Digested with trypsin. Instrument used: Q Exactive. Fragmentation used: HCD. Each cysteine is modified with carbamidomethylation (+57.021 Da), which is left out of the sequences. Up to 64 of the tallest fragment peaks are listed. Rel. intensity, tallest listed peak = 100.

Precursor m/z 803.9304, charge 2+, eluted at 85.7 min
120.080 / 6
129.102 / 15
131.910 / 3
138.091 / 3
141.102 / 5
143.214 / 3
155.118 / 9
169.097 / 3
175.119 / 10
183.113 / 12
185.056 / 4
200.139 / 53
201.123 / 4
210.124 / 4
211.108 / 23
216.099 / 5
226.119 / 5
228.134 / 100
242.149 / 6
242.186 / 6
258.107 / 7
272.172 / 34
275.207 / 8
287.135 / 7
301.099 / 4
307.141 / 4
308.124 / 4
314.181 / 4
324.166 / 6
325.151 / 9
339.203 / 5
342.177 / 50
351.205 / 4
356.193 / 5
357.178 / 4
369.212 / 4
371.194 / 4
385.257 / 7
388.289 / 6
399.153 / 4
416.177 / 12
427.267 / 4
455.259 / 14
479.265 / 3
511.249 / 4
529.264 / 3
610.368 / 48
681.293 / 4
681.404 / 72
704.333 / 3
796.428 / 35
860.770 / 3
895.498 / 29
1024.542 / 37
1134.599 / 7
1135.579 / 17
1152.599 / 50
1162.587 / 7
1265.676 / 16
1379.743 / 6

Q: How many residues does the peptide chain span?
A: The peptide has 14 residues.

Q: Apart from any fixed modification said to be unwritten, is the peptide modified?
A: None to report.

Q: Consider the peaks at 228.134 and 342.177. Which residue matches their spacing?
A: The distance between the peaks is 114.043, which fits the residue mass of asparagine (N), 114.043.

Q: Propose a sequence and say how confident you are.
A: NLNIQEVDAPQLPR, 99%

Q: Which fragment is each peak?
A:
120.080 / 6 [none]
129.102 / 15 [none]
131.910 / 3 [none]
138.091 / 3 [none]
141.102 / 5 [AP-CO internal]
143.214 / 3 [none]
155.118 / 9 [none]
169.097 / 3 [AP internal]
175.119 / 10 [y1]
183.113 / 12 [none]
185.056 / 4 [none]
200.139 / 53 [a2]
201.123 / 4 [none]
210.124 / 4 [b2-H2O]
211.108 / 23 [b2-NH3]
216.099 / 5 [none]
226.119 / 5 [PQ internal]
228.134 / 100 [b2]
242.149 / 6 [IQ internal]
242.186 / 6 [none]
258.107 / 7 [QE internal]
272.172 / 34 [y2]
275.207 / 8 [none]
287.135 / 7 [none]
301.099 / 4 [none]
307.141 / 4 [none]
308.124 / 4 [none]
314.181 / 4 [a3]
324.166 / 6 [b3-H2O]
325.151 / 9 [b3-NH3]
339.203 / 5 [PQL internal]
342.177 / 50 [b3]
351.205 / 4 [none]
356.193 / 5 [NIQ internal]
357.178 / 4 [QEV internal]
369.212 / 4 [none]
371.194 / 4 [IQE internal]
385.257 / 7 [y3]
388.289 / 6 [none]
399.153 / 4 [none]
416.177 / 12 [none]
427.267 / 4 [a4]
455.259 / 14 [b4]
479.265 / 3 [none]
511.249 / 4 [none]
529.264 / 3 [none]
610.368 / 48 [y5]
681.293 / 4 [none]
681.404 / 72 [y6]
704.333 / 3 [none]
796.428 / 35 [y7]
860.770 / 3 [none]
895.498 / 29 [y8]
1024.542 / 37 [y9]
1134.599 / 7 [y10-H2O]
1135.579 / 17 [y10-NH3]
1152.599 / 50 [y10]
1162.587 / 7 [none]
1265.676 / 16 [y11]
1379.743 / 6 [none]

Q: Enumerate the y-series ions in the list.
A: y1, y2, y3, y5, y6, y7, y8, y9, y10 and y11.

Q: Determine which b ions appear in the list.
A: b2, b3 and b4.

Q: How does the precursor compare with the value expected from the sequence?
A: The theoretical value, m/z 803.9310, yields a relative error of -0.8 ppm.

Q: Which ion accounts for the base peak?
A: At m/z 228.134 the ion is b2, which denotes the first 2 residues (NL), charge 1+.